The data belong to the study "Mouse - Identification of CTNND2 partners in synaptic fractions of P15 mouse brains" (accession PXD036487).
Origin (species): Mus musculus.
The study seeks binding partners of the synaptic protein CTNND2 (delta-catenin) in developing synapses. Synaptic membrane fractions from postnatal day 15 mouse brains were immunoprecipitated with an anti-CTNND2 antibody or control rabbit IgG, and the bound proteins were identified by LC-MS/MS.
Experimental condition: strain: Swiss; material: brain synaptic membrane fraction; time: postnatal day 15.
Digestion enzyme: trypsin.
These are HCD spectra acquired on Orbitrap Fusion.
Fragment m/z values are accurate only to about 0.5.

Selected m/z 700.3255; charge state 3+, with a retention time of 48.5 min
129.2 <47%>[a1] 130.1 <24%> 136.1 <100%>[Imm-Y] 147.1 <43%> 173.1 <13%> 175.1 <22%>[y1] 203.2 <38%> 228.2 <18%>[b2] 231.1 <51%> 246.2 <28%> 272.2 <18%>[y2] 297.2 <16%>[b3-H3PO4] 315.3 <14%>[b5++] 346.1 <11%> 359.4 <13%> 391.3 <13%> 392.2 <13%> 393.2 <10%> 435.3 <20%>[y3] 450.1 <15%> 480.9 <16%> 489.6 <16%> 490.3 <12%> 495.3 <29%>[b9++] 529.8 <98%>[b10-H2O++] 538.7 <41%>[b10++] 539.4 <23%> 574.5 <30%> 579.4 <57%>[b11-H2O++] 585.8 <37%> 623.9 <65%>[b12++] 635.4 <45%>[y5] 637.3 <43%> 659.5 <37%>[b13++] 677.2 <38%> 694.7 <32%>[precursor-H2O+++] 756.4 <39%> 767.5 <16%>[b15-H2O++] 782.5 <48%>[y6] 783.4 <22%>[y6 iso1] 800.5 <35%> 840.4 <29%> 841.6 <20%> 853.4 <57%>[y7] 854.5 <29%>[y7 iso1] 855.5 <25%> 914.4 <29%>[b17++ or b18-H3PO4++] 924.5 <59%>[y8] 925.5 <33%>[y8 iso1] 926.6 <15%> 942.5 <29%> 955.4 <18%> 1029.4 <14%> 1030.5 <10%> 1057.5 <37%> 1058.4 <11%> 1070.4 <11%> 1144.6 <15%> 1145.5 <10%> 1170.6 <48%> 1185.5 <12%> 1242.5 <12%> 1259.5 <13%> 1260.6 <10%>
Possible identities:
1. RAS(+79.97)PHSSGESVAAFSLYPR (prob. 70%)
2. RASPHS(+79.97)SGESVAAFSLYPR (prob. 15%)
3. RASPHSS(+79.97)GESVAAFSLYPR (prob. 10%)
Precursor neutral mass: 2097.955 Da